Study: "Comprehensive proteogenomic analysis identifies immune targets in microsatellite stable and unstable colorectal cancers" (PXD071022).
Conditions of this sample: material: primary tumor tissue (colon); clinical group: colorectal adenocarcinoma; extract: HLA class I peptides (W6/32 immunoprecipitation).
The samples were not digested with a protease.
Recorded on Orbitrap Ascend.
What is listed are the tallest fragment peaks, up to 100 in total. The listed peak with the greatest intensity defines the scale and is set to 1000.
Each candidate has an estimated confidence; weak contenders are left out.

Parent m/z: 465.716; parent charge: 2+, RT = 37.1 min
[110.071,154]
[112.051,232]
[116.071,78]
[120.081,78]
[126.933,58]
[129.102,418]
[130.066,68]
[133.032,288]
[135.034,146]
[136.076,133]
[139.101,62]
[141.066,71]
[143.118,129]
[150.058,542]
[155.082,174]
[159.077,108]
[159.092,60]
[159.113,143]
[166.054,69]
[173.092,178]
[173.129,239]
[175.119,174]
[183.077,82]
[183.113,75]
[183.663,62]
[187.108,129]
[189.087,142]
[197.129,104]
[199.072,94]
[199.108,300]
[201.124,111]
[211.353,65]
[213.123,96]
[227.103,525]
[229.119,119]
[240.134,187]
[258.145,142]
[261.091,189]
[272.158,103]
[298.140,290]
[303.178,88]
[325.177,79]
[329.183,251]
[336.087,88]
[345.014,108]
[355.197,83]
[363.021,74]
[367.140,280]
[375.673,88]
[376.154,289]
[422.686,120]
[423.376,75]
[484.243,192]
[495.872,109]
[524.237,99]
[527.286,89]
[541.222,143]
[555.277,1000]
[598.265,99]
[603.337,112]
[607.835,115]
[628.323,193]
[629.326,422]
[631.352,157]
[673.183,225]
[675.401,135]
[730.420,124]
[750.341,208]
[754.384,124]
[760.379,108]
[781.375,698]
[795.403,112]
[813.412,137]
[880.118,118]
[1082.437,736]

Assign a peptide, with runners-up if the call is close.
KEPEAPEM
Confidence: 99%

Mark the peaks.
b5+ (555.277), b7+ (781.375), y1+ (150.058), int. PEA (298.140), y3+ (376.154), b4+ (484.243), y2-H2O+ (261.091), b2-H2O+ (240.134), b2+ (258.145), int. PEAPE (524.237), a5+ (527.286), b3+ (355.197)

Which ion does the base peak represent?
The peak at m/z 555.277 is assigned to b5+, which represents the first 5 residues (KEPEA), charge 1+.

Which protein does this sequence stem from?
Septin-9 (SEPTIN9, Q9UHD8), residues 579 to 586.